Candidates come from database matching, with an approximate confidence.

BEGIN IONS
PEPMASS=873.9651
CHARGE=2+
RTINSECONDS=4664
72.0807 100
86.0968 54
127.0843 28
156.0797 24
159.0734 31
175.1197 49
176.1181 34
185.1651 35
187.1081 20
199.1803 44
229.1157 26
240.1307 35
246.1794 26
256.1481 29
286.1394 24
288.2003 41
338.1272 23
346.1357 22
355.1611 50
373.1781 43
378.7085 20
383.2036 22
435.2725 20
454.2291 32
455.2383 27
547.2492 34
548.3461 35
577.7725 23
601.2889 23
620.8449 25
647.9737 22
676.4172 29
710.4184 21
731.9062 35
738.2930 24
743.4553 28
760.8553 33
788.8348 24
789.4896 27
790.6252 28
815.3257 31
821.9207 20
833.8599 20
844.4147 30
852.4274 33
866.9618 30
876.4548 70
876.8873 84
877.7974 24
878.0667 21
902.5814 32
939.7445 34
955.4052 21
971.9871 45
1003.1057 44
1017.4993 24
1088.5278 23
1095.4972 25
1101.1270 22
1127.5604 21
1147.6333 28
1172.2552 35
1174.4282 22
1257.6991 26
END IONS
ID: ADVSVEDEIIQLFLR [firm]
Mods: none | Monoisotopic mass: 1745.9200 Da | Precursor mass error: -2.5 ppm | Explained intensity: 30% | Cleavages seen: 10 of 14 | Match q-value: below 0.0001 | Source protein: 2,3-dihydroxy-2,3-dihydro-p-cumate dehydrogenase (PP_3547, Q88H18) | Taxon: Pseudomonas putida | Neutral mass: 1745.916 Da | Residues the ladder does not order: A1-V3, V5-E6, D7-E8
Fragment ions: 175.12 y1, 288.20 y2, 435.27 y3, 548.35 y4, 676.42 y5, 789.49 y6, 902.58 y7, 286.14 b3, 373.18 b4, 601.29 b6, 1257.70 y10-H2O, 355.16 b4-H2O, 454.23 b5-H2O, 159.07 a2, 72.08 imm. V, 86.10 imm. L/I

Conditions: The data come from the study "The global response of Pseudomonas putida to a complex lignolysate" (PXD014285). Organism: Pseudomonas putida KT2440. Experimental condition: strain: KT2440; material: cell pellet; time: 10 hours. The enzyme used for digestion was trypsin. For these measurements the instrument was 6550 iFunnel Q-TOF LC/MS.